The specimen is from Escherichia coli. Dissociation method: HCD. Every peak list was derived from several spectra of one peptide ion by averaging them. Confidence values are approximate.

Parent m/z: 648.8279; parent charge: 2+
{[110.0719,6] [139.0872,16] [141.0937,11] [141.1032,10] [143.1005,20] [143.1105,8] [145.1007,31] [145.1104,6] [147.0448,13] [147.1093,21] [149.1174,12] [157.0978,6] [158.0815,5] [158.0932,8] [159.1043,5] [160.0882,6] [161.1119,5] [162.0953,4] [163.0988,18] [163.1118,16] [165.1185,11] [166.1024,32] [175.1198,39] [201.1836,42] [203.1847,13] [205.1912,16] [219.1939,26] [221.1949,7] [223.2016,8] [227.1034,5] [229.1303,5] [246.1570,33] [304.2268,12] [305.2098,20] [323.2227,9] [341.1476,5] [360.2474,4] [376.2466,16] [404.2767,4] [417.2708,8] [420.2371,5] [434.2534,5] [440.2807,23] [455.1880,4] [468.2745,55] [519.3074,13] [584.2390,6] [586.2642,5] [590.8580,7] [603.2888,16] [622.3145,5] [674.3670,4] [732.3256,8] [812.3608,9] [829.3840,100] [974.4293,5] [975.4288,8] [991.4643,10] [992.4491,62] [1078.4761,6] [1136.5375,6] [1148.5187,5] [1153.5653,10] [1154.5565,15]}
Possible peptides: {"[iTRAQ8plex]-YPENNEAR": 0.99}
Modifications: an iTRAQ 8-plex tag on the N-terminus; Elemental formula: C48[13C]7H85N16[15N]O19; Intensity explained: 36%; Bond coverage: 5 of 7; From protein: PTS system mannose-specific EIID component (manZ, P69805); Location: 54-61; Taxon: Escherichia coli; Order taken from the database: N4-E6
Ion assignments:
ion	m/z
y1	175.12
y2	246.16
y5	603.29
y6	732.33
y7	829.38
b1	468.27
y1-NH3	158.09
y2-NH3	229.13
y5-NH3	586.26
y7-NH3	812.36
a1	440.28
int(PEN)	341.15
int(PENN)	455.19
int(PENNE)	584.24
whole tag	305.21